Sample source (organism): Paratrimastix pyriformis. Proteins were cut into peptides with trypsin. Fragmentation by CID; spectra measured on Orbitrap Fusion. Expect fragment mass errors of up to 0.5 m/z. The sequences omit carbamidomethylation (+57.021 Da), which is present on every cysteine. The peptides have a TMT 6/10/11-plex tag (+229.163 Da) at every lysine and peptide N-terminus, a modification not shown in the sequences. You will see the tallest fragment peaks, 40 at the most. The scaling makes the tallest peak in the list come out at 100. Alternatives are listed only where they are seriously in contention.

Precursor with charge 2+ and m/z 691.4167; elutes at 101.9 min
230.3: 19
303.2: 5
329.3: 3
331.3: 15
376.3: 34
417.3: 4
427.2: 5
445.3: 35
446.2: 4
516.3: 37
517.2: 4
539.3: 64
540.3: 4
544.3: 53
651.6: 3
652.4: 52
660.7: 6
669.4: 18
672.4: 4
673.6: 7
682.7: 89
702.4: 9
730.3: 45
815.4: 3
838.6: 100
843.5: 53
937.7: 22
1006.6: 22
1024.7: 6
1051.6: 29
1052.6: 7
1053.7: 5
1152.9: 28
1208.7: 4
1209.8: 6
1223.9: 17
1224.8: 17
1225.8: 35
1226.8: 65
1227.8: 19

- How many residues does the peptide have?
  The peptide has 7 residues.

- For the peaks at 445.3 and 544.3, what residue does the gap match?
  It works out to 99.0, which fits valine (V) (residue mass 99.1).

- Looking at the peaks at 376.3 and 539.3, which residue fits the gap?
  Taking the difference yields 163.0, in agreement with tyrosine (Y), residue mass 163.1.

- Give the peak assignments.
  {"376.3": "y_1 +K", "539.3": "y_2 +Y", "652.4": "y_3 +L", "838.6": "y_4 +W", "937.7": "y_5 +V", "1051.6": "y_6 +N", "331.3": "b_1 +T", "445.3": "b_2 +N", "544.3": "b_3 +V", "730.3": "b_4 +W", "843.5": "b_5 +L", "1006.6": "b_6 +Y", "427.2": "b_2-18", "303.2": "a_1", "417.3": "a_2", "516.3": "a_3", "702.4": "a_4", "682.7": "parent-18(2+)", "446.2": "b_2 13C", "540.3": "y_2 13C", "1052.6": "y_6 13C"}

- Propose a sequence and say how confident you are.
  TNVWLYK
Confidence: 0.99

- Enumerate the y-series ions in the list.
  y1, y2, y3, y4, y5 and y6.

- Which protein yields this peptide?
  Selenide (PAPYR_6069, A0ABQ8UND8), residues 469 to 475.

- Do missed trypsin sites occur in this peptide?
  Missed cleavages: none.

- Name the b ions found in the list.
  b1, b2, b3, b4, b5 and b6.